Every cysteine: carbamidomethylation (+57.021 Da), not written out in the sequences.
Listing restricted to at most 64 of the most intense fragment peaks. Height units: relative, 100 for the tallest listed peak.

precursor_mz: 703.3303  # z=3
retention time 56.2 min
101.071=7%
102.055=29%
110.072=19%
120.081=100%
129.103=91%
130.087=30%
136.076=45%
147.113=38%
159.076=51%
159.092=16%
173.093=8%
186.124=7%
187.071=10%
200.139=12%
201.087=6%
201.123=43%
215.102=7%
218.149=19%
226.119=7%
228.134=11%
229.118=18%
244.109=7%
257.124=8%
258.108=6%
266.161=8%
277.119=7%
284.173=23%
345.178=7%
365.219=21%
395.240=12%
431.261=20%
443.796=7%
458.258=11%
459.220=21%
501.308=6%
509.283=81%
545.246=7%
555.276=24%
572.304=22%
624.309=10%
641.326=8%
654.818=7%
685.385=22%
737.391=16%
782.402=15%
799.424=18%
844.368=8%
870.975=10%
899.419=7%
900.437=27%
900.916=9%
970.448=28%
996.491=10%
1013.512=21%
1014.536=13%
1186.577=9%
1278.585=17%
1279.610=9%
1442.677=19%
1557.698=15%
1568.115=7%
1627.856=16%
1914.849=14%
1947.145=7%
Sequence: TGAEEGWVSGSFYLDPQHK [90%]
PTMs: none; Molecular formula: C95H134N24O31; Bonds covered: 6 of 18; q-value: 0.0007; Protein match: DNA repair protein RecN (recN, A0A0B7GVC1); Position in protein: 57-75; Measured neutral mass: 2106.969 Da
Matched peaks: 101.071 = immonium Q, 102.055 = immonium E, 110.072 = immonium H, 120.081 = immonium F, 129.103 = y1-H2O, 130.087 = y1-NH3, 136.076 = immonium Y, 147.113 = y1, 159.076 = b2, 159.092 = immonium W, 258.108 = internal GAE, 266.161 = y2-H2O, 284.173 = y2, 509.283 = y4, 624.309 = y5, 737.391 = y6
Probably mixed in: KSEINLNVDIEDAGESKAEEFEFAK/4 at m/z 703.85, with 218.149 = y2, 345.178 = b3, 365.219 = y3, 458.258 = b4, 572.304 = b5, 641.326 = y5, 685.385 = b6, 899.419 = y7, 970.448 = y8, 1442.677 = y13, 1557.698 = y14, 1914.849 = y17

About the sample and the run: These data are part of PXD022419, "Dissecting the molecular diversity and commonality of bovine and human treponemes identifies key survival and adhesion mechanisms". Sample conditions: material: cell pellet. Protease for the digest: trypsin. Instrument = Q Exactive.